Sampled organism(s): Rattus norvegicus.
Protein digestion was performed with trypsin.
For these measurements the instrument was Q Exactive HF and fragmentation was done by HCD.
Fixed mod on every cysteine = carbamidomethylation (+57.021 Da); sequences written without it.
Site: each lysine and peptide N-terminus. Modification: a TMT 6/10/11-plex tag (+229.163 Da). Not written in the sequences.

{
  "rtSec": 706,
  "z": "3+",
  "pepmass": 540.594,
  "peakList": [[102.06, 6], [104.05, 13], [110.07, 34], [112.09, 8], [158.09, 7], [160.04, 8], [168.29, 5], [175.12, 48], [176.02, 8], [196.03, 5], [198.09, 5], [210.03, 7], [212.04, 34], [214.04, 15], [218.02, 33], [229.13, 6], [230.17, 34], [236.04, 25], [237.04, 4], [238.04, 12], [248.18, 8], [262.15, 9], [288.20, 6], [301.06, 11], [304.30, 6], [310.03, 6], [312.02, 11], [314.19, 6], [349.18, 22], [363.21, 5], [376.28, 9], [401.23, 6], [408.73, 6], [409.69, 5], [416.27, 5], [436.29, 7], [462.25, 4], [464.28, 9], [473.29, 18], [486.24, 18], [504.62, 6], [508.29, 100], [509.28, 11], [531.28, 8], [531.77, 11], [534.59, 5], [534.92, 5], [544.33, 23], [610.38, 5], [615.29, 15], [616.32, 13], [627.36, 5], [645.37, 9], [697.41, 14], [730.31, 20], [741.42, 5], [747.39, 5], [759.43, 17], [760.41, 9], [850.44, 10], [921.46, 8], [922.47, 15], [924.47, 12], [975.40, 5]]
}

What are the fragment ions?
y1 175.12, intact tag 230.17, imm. H 110.07, b4 544.33, y3 349.18, y6 730.31, b3 473.29, y4 486.24, b6 759.43, y5 615.29, imm. M 104.05, y2 262.15, b5 645.37, imm. R-17 112.09, y1-17 158.09, imm. E 102.06, b6-18 741.42, p-17^3+ 534.92, y8 975.40, b5-18 627.36, b2 416.27, p-18^3+ 534.59

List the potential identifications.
{"SVGATNMN[+0.9840]EHSSR": "98%"}

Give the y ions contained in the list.
y1, y2, y3, y4, y5, y6 and y8.

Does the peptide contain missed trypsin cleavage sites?
Count: 0.

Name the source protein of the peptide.
Kinesin-like protein (Kif3b, A0ABK0LAF7), residues 202 to 214 (shared; other genes: 2).

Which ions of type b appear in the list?
b2, b3, b4, b5 and b6.